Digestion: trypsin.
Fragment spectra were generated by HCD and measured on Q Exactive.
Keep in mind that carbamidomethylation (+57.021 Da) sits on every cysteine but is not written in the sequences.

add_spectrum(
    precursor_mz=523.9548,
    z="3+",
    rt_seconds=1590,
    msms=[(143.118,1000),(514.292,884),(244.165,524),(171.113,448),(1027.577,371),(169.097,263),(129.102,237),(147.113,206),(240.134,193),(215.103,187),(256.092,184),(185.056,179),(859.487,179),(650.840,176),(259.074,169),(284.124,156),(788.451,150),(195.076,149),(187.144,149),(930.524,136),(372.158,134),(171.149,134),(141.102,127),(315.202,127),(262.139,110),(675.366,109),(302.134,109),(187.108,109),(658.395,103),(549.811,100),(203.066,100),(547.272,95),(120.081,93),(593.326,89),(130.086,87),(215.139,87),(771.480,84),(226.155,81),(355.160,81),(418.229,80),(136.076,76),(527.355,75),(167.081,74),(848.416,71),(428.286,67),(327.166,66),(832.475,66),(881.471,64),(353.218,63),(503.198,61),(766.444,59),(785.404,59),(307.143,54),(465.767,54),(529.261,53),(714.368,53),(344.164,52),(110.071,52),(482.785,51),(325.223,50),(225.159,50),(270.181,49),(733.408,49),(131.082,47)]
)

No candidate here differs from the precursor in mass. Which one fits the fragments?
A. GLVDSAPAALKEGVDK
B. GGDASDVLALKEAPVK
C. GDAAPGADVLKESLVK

A - GLVDSAPAALKEGVDK. Per candidate, the matched b and y ions number 16 for A, 1 for B and 1 for C.

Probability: 0.99
Fragment matches:
ion	m/z
y1-18	129.10
y1-17	130.09
internal-AP-28	141.10
a2	143.12
y1	147.11
internal-AP	169.10
b2	171.11
internal-DS-18	185.06
internal-VD-28	187.11
internal-DS	203.07
internal-VD	215.10
internal-APA	240.13
y2	262.14
b3	270.18
internal-VDS-18	284.12
internal-VDS	302.13
internal-SAPA	327.17
internal-PAAL	353.22
y4	418.23
y9^2	465.77
y10^2	514.29
y5-18	529.26
y5	547.27
y11^2	549.81
y12^2	593.33
y13^2	650.84
y6	675.37
y7	788.45
y8	859.49
y9	930.52
y10	1027.58
Further peaks fit a co-eluting peptide: QM(+15.99)IMVLAPK [z=2] - y2 244.17, y3 315.20, y4 428.29, y5 527.36, y6 658.40, y7 771.48